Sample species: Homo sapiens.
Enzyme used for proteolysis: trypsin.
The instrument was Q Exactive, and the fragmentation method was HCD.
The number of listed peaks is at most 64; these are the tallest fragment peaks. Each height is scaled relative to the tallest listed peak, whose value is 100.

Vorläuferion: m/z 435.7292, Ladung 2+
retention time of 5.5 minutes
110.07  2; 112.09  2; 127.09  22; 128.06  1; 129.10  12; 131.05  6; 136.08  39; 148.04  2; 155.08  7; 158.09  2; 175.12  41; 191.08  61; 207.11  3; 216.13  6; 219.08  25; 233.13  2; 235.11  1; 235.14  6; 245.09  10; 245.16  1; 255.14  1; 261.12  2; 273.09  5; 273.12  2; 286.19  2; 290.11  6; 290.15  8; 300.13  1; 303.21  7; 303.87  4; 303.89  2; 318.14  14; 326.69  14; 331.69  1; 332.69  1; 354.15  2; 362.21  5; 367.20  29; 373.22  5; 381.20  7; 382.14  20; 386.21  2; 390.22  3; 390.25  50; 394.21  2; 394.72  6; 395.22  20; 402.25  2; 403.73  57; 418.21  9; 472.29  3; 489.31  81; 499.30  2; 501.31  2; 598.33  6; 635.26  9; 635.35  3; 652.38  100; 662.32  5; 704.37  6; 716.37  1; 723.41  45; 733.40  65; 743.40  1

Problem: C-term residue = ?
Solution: Arginine, symbol R.

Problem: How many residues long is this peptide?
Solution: It has 7 residues.

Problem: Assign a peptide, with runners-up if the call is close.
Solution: M(+15.99)AYVSKR
How sure: 99%

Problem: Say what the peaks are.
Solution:
mz,ion
112.09,immonium R-NH3
136.08,immonium Y
155.08,b2-CH4SO
158.09,y1-NH3
175.12,y1
191.08,a2
207.11,AY-CO internal
216.13,SK internal
219.08,b2
235.11,AY internal
245.16,y4²⁺
286.19,y2-NH3
303.21,y2
318.14,b3-CH4SO
326.69,y5²⁺
354.15,a3
362.21,y6²⁺
373.22,y3-NH3
382.14,b3
390.25,y3
403.73,p-CH4SO²⁺
472.29,y4-NH3
489.31,y4
635.35,y5-NH3
652.38,y5
723.41,y6

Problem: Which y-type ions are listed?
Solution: y1, y2, y3, y4, y5 and y6.

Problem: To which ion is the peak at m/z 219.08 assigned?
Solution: m/z 219.08 is due to b2, that is, the first 2 residues (MA), charge 1+.

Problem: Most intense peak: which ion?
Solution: You are looking at y5 at m/z 652.38, which corresponds to the last 5 residues (YVSKR), charge 1+.